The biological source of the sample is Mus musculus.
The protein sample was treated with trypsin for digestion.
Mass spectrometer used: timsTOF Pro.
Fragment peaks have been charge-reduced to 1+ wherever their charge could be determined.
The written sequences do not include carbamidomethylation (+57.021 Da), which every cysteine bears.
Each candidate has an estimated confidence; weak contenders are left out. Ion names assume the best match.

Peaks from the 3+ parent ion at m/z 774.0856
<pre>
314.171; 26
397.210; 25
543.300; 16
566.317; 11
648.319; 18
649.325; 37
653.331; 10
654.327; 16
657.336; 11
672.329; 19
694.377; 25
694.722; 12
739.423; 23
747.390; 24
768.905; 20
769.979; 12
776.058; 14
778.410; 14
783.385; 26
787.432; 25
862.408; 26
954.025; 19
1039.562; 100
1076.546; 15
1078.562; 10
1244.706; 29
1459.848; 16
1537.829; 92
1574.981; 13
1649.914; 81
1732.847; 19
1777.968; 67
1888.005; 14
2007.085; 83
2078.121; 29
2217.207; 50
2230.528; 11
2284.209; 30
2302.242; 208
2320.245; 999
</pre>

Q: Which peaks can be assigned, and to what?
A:
  648.319 y6
  747.390 y7
  862.408 y8
  1076.546 y9
  1649.914 y14
  1777.968 y15
  2007.085 y17
  2078.121 y18
  1039.562 y18++
  314.171 b3
  566.317 b10++
  1244.706 b11
  787.432 b13++
  1888.005 y16-H2O
  397.210 b4-H2O
  653.331 b6-H2O
  1078.562 b19-H2O++
  2320.245 parent

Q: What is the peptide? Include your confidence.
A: ELATQQLPHLLK[hydroxyisobutyryl]DVGSLDEK
Est. probability: 90%

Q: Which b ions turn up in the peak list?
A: b3, b10, b11 and b13.

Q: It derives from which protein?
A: Protein S100-A13 (S100a13, P97352), residues 40 to 59.